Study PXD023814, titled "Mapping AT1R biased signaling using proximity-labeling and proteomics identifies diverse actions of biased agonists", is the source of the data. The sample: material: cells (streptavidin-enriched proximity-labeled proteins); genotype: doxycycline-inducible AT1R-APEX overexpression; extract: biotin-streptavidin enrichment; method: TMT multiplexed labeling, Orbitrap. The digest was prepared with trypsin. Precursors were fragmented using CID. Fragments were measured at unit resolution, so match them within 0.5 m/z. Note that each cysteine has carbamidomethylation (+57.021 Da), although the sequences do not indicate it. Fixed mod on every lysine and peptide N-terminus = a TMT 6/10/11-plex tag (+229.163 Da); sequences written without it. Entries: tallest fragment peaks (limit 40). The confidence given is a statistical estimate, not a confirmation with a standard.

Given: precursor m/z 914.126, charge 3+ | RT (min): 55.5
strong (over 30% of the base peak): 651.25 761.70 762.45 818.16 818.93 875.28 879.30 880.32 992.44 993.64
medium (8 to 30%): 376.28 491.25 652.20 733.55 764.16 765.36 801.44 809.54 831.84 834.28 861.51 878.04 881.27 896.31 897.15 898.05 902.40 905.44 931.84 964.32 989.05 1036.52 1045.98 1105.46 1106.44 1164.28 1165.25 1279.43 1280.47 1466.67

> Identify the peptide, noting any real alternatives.
ATSEMNTAEDWGLILDICDK
Estimated confidence: firm
Alternative assignments: nothing close

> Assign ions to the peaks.
376.28,y1
491.25,y2
651.25,y3
764.16,y4
879.30,y5
992.44,y6
1105.46,y7
964.32,b7
1164.28,b9
1279.43,b10
733.55,b11++
761.70,b12++
818.16,b13++
875.28,b14++
931.84,b15++
989.05,b16++
1045.98,b17++
809.54,b13-H2O++
1036.52,b17-H2O++
652.20,y3 isotope
880.32,y5 isotope